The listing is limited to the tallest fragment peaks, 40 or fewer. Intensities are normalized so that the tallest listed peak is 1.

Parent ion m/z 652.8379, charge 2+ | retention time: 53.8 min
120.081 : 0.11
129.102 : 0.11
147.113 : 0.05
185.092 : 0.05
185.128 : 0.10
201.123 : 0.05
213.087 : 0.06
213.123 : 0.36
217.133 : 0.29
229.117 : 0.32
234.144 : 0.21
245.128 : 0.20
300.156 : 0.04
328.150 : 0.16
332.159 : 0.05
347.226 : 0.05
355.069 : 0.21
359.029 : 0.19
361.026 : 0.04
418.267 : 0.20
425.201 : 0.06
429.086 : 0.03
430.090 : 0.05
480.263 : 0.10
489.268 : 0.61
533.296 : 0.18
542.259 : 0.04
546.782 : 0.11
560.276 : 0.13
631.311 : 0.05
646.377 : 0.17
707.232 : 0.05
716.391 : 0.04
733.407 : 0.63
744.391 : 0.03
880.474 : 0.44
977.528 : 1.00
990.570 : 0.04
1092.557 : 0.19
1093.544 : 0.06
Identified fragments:
  147.113 y1
  234.144 y2
  347.226 y3
  418.267 y4
  533.296 y5
  646.377 y6
  733.407 y7
  880.474 y8
  977.528 y9
  489.268 y9(2+)
  1092.557 y10
  546.782 y10(2+)
  213.123 b2
  328.150 b3
  425.201 b4
  129.102 y1-H2O
  480.263 y9-H2O(2+)
  185.128 a2
  300.156 a3
  185.092 internal-DP-CO
  201.123 internal-SL
  213.087 internal-DP
  217.133 internal-PF-CO
  229.117 internal-ID
  245.128 internal-PF
  332.159 internal-PFS
  631.311 internal-PFSLDA
  120.081 Imm-F
Candidate sequences:
- (+42.01)-GIDPFSLDALSK (0.99)
Theoretical neutral mass: 1303.6660 Da
Precursor mass error: -3.6 ppm
Neutral mass: 1303.661 Da
Residues the ladder does not order: G1-I2

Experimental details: Derived from Homo sapiens. Enzyme: trypsin. The spectra were recorded with HCD fragmentation.